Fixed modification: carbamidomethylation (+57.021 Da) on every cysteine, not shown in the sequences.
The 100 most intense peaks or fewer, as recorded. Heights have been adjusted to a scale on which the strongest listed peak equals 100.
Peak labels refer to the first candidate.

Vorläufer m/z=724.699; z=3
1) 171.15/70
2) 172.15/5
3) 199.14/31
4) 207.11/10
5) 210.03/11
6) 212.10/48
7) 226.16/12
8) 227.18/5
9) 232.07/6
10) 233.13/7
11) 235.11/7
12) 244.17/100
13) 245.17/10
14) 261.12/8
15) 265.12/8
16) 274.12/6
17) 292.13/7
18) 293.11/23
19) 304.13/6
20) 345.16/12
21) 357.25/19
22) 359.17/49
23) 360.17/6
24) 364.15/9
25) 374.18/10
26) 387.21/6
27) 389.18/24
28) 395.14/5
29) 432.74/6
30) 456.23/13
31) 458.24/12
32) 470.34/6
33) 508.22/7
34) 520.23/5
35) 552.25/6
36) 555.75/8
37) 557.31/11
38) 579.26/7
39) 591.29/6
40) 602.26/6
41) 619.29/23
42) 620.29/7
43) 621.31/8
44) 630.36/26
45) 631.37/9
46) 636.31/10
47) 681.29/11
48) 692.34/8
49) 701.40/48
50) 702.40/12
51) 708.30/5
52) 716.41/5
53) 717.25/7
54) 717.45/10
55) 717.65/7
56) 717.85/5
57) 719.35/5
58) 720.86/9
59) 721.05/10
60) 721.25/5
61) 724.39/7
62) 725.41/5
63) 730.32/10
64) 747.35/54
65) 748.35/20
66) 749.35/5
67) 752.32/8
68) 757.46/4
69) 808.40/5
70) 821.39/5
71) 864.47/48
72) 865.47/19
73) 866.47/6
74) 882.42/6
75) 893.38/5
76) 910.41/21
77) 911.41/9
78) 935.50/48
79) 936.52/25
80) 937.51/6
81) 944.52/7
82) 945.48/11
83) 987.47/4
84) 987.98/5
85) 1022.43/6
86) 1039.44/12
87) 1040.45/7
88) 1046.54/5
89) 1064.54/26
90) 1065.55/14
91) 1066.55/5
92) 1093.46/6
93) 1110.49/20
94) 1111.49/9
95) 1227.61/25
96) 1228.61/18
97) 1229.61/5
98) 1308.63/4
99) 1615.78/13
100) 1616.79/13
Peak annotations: y(2) 244.17 | y(3) 357.25 | y(4) 470.34 | y(5) 630.36 | y(6) 701.40 | y(7) 864.47 | y(7)++ 432.74 | y(8) 935.50 | y(9) 1064.54 | y(10) 1227.61 | y(13) 1615.78 | y(13)++ 808.40 | y(16)++ 987.47 | b(2) 199.14 | b(5) 557.31 | b(8) 945.48 | b(11) 1308.63 | y(2)-H2O 226.16 | y(9)-H2O 1046.54 | a(2) 171.15 | internal AY-CO 207.11 | internal PN 212.10 | internal LL 227.18 | internal AC 232.07 | internal PY-CO 233.13 | internal AY 235.11 | internal PY 261.12 | internal YE-CO 265.12 | internal CL 274.12 | internal YQ 292.13 | internal YE 293.11 | internal ACL 345.16 | internal PNF 359.17 | internal YEA 364.15 | internal CLL 387.21 | internal PYQ 389.18 | internal YAC 395.14 | internal PNFP 456.23 | internal VPNF 458.24 | internal YACL 508.22 | internal PYQY 552.25 | internal PNFPY 619.29 | internal PYQYE 681.29 | internal PNFPYQ 747.35 | internal PYQYEA 752.32 | a(2) isotope 172.15 | y(2) isotope 245.17 | internal PNF isotope 360.17 | internal PNFPY isotope 620.29 | y(5) isotope 631.37 | y(6) isotope 702.40 | internal PNFPYQ isotope 748.35 | internal PNFPYQ 2nd isotope 749.35 | y(7) isotope 865.47 | y(7) 2nd isotope 866.47 | y(16)++ isotope 987.98 | y(9) isotope 1065.55 | y(9) 2nd isotope 1066.55 | y(10) isotope 1228.61 | y(10) 2nd isotope 1229.61 | y(13) isotope 1616.79
Leading candidate: VVPNFPYQYEAYACLLPK (confidence 0.99)
Chemical formula: C104H150N22O27S
Calculated monoisotopic mass: 2171.0761 Da
From protein: Sll0224 protein (sll0224, P72707)
Position in protein: 213-230
Protein's organism: Synechocystis sp.
Stretches of unproven order: P3-F5, P6-Q8, P17-K18

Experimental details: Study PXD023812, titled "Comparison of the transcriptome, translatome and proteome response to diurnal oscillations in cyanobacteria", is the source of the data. Source organism: Synechocystis sp. PCC 6803 substr. GT-I. Experimental condition: strain: PCC 6803 substrain GT-I; material: cells; medium: BG-11; setting: turbidostat photobioreactor, artificial day-night light regime, 7% CO2. Digestion enzyme: trypsin. Acquired on Q Exactive HF with HCD.